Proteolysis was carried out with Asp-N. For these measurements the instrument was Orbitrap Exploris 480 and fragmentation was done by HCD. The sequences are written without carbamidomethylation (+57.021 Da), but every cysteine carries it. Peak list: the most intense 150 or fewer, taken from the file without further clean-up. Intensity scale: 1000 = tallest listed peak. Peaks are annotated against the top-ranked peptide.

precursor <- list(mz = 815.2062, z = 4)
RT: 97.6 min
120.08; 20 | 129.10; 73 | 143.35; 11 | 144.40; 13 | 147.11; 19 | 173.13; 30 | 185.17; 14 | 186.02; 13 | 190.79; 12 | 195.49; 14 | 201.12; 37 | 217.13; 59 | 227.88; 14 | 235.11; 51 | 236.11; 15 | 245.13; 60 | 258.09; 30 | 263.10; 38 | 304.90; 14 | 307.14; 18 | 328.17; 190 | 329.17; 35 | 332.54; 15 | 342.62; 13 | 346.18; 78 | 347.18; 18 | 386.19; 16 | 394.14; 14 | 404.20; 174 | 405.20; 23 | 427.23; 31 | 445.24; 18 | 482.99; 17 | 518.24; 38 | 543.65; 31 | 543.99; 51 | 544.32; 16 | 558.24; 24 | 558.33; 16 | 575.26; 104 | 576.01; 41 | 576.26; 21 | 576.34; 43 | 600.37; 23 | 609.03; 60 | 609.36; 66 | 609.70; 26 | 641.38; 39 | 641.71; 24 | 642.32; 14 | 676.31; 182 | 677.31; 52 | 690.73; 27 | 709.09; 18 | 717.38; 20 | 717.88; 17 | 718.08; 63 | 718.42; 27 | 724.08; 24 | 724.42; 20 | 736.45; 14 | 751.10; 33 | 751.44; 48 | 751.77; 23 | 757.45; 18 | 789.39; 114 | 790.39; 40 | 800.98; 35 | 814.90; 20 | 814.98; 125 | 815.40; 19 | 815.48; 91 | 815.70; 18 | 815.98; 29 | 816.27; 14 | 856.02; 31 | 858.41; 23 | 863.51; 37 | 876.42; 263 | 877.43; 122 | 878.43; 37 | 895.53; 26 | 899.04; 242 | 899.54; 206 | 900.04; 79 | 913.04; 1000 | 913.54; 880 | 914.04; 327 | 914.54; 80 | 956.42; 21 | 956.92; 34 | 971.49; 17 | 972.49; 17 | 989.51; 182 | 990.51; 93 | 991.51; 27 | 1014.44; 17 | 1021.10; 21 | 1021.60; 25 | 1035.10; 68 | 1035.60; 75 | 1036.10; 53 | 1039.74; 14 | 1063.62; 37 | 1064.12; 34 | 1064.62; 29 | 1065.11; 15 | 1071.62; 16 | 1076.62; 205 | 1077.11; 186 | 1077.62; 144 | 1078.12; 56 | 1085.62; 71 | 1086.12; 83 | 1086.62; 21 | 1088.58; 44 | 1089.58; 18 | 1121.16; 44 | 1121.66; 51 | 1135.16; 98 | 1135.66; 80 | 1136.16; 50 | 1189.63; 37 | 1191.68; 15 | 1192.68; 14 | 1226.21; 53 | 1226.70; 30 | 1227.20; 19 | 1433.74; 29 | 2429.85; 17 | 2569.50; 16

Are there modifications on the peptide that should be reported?
Modifications to report: none.

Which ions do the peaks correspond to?
147.11,y1
307.14,y2
404.20,y3
518.24,y4
575.26,y5
676.31,y6
789.39,y7
876.42,y8
989.51,y9
1088.58,y10
1189.63,y11
1433.74,y13
717.38,y13^2
543.65,b15^3
863.51,b16^2
576.01,b16^3
913.04,b17^2
609.03,b17^3
641.38,b18^3
1035.10,b19^2
1085.62,b20^2
724.08,b20^3
1135.16,b21^2
129.10,y1-H2O
558.24,y5-NH3
858.41,y8-H2O
1076.62,b20-H2O^2
1226.21,b23-H2O^2
173.13,int TV-CO
201.12,int TV
217.13,int PF-CO
245.13,int PF
258.09,int PC
328.17,int PFT-H2O
346.18,int PFT
445.24,int VPFT
558.33,int PFTVL
120.08,Imm-F
329.17,int PFT-H2O+i
347.18,int PFT+i
405.20,y3+i
543.99,b15^3+i
544.32,b15^3+2i
576.26,y5+i
576.34,b16^3+i
609.36,b17^3+i
609.70,b17^3+2i
641.71,b18^3+i
677.31,y6+i
790.39,y7+i
877.43,y8+i
878.43,y8+2i
913.54,b17^2+i
914.04,b17^2+2i
914.54,b17^2+3i
990.51,y9+i
991.51,y9+2i
1035.60,b19^2+i
1036.10,b19^2+2i
1077.11,b20-H2O^2+i
1077.62,b20-H2O^2+2i
1078.12,b20-H2O^2+3i
1086.12,b20^2+i
1086.62,b20^2+2i
1135.66,b21^2+i
1136.16,b21^2+2i
1226.70,b23-H2O^2+i
1227.20,b23-H2O^2+2i

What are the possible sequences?
DSSKRKLTLTRLASAPVPFTVLSLTGNPCK
Certainty: 99%

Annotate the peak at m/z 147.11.
The ion y1 gives the peak at m/z 147.11; it corresponds to the last residue (K), charge 1+.

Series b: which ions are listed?
b15, b16, b17, b18, b19, b20 and b21.

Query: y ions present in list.
y1, y2, y3, y4, y5, y6, y7, y8, y9, y10, y11 and y13.

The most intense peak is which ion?
The ion observed at m/z 913.04 is b17^2. It represents the first 17 residues (DSSKRKLTLTRLASAPV), charge 2+.